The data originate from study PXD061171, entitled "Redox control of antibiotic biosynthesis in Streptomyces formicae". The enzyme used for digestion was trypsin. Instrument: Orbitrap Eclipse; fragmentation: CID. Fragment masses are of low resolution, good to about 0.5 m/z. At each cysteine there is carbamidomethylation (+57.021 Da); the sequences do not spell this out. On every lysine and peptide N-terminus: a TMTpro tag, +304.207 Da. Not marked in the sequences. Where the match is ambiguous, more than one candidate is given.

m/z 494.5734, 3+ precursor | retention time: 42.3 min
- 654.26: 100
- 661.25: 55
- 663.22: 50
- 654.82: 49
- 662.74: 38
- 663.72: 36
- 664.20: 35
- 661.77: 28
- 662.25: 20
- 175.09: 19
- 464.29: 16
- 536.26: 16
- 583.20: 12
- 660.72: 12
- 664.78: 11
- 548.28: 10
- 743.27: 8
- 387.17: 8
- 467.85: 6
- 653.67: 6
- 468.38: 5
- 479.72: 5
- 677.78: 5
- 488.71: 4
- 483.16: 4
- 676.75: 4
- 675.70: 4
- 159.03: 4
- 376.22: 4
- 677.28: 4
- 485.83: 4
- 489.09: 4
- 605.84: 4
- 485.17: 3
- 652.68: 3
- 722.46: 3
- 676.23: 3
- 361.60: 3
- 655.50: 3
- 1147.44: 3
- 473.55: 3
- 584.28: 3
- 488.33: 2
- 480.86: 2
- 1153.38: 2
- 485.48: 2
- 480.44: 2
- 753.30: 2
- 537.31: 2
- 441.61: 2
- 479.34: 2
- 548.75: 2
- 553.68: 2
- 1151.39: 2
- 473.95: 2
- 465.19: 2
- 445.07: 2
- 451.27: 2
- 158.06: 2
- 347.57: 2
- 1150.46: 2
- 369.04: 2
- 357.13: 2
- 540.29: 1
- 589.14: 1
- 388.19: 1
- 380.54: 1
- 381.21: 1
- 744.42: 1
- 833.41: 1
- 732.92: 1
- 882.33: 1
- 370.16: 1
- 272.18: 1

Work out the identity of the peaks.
{"175.09": "y1", "387.17": "y3", "376.22": "b1", "536.26": "b2", "722.46": "b3", "882.33": "b4", "441.61": "b4++", "548.28": "b6++", "654.26": "b8++", "583.20": "y5-NH3", "488.71": "precursor-H2O+++", "159.03": "immonium W", "388.19": "y3 13C", "537.31": "b2 13C", "584.28": "y5-NH3 13C"}

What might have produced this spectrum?
ACWCGRPDR, probability 99%

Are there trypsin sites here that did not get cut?
The peptide contains none.

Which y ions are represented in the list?
y1 and y3.

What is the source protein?
Hydride transferase 1 (KY5_0706, A0A291Q2M9), residues 151 to 159.